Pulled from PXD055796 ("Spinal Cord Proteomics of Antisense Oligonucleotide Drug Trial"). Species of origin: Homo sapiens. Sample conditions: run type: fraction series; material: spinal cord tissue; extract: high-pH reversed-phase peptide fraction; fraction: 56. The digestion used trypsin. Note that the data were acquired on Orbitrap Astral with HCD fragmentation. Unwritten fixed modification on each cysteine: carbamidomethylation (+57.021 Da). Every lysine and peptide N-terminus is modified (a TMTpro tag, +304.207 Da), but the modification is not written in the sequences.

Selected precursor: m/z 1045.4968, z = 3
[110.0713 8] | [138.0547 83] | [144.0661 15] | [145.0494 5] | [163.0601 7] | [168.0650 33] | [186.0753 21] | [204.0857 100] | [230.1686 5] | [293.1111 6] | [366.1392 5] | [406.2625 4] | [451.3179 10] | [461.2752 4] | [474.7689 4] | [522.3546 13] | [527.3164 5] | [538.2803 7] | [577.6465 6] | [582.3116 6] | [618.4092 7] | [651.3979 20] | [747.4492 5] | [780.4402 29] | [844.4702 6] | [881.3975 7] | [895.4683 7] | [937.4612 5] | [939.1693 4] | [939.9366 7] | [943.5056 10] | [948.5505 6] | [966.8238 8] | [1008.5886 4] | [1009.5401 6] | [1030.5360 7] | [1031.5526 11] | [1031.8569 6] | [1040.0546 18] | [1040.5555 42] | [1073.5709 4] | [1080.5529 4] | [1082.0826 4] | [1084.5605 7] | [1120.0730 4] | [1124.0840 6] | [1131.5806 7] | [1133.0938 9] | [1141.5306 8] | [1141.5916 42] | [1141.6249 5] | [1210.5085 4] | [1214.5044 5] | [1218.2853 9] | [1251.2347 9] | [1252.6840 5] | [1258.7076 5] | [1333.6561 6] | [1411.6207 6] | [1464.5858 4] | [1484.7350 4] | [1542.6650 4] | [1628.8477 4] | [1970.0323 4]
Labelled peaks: [(451.3179, "y1+ +K"), (522.3546, "y2+ +A"), (651.3979, "y3+ +E"), (780.4402, "y4+ +E"), (943.5056, "y5+ +Y"), (1030.5360, "y6+ +S"), (1131.5806, "y7+ +T"), (406.2625, "b1+ +T"), (618.4092, "b3+ +VL"), (747.4492, "b4+ +E"), (844.4702, "b5-NH3+"), (1031.5526, "b7-H2O+"), (138.0547, "HexNAc fragment"), (144.0661, "HexNAc fragment"), (168.0650, "HexNAc-2H2O"), (186.0753, "HexNAc-H2O"), (204.0857, "HexNAc"), (366.1392, "HexHexNAc"), (1040.0546, "Y0++"), (1141.5916, "Y1++"), (293.1111, "internal YE"), (1040.5555, "Y0++ M+1")]
Candidate peptides:
- TVLEN[Glycan:HexNAc2Hex4]STSYEEAK selected as M+1 (prob. 90%)
Modifications: an N-glycan of composition HexNAc2Hex4 on N5; Formula: C118[13C]14H215N19[15N]4O62; Share of listed intensity explained: 68%; Backbone bonds with an ion: 10 of 12; Protein: Acid ceramidase (ASAH1, Q13510); Location: 255-267; Stretches of unproven order: V2-L3, N5-S6